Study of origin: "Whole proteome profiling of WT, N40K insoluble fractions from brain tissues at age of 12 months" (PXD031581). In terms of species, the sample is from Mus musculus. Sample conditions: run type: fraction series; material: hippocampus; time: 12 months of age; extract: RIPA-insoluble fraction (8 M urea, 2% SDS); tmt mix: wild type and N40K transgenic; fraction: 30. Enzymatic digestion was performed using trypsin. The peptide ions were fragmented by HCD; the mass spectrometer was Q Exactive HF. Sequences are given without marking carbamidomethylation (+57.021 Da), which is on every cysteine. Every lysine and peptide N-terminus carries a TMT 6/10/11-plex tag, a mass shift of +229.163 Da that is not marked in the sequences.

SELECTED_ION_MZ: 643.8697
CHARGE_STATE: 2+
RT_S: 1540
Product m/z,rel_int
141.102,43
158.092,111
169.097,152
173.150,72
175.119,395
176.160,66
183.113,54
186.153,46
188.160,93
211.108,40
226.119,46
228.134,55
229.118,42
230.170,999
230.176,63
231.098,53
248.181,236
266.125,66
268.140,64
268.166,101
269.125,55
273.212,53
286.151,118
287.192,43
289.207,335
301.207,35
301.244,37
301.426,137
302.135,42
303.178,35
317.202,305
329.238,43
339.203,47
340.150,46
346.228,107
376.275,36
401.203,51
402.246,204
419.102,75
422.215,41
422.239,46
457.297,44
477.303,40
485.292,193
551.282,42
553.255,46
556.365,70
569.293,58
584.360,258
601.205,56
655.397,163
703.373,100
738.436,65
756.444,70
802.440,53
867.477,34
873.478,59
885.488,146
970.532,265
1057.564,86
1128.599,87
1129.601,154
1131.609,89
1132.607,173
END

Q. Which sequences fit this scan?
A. {"SPAVATEVQR": "99%"}

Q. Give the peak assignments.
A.
141.10: int(PA-CO)
158.09: y1-NH3+
169.10: int(PA)
175.12: y1+
211.11: int(EV-H2O)
228.13: int(VQ)
229.12: int(EV)
230.17: whole tag
231.10: int(TE)
268.17: int(PAV)
286.15: y2-NH3+
289.21: a1+
302.14: int(ATE)
303.18: y2+
317.20: b1+
339.20: int(PAVA)
401.20: int(VATE)
402.25: y3+
457.30: a3+
485.29: b3+
556.37: a4+
569.29: int(PAVATE)
584.36: b4+
655.40: b5+
703.37: y6+
738.44: b6-H2O+
756.44: b6+
802.44: y7+
867.48: b7-H2O+
873.48: y8+
885.49: b7+
970.53: y9+